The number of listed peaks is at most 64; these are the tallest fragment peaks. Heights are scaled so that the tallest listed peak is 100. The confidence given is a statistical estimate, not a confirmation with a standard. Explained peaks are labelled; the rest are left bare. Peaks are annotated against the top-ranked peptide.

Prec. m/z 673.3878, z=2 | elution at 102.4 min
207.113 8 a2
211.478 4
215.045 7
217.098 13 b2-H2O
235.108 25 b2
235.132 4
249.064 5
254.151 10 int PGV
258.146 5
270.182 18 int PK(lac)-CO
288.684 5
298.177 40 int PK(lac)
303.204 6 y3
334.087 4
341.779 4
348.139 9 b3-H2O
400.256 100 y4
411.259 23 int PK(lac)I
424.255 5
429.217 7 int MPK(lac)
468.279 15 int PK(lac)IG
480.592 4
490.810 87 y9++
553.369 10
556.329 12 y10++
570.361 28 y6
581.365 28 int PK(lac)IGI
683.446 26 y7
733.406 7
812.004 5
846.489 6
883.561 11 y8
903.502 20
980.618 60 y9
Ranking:
1. FSMPK(lac)IGIPGVK (90%)
PTMs: lactylation on K5
Formula: C63H104N14O16S
Precursor error: +10.0 ppm
Matched intensity: 84%
Backbone bonds with an ion: 7 of 11
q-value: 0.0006
Protein match: Neuroblast differentiation-associated protein AHNAK (AHNAK, Q09666)
Protein positions: 5236-5247
Protein's organism: Homo sapiens
Residues whose order the peaks leave open: F1-S2, G7-I8, G10-K12

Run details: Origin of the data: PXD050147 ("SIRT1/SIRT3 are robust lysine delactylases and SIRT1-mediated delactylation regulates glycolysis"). Organism: Homo sapiens. HepG2 cell lysates were digested in solution with trypsin. Peptides were enriched with pan anti-Kla or pan anti-Kac antibody beads in NETN buffer, eluted with 0.1% TFA, and analysed label-free on a Q Exactive HF. Recorded for this sample: strain: HepG2; material: cells; health: hepatoblastoma; genotype: SIRT1 knockout; extract: lysine lactylation peptide enrichment (pan anti-Kla). Digestion: trypsin. Acquired on Q Exactive HF with HCD.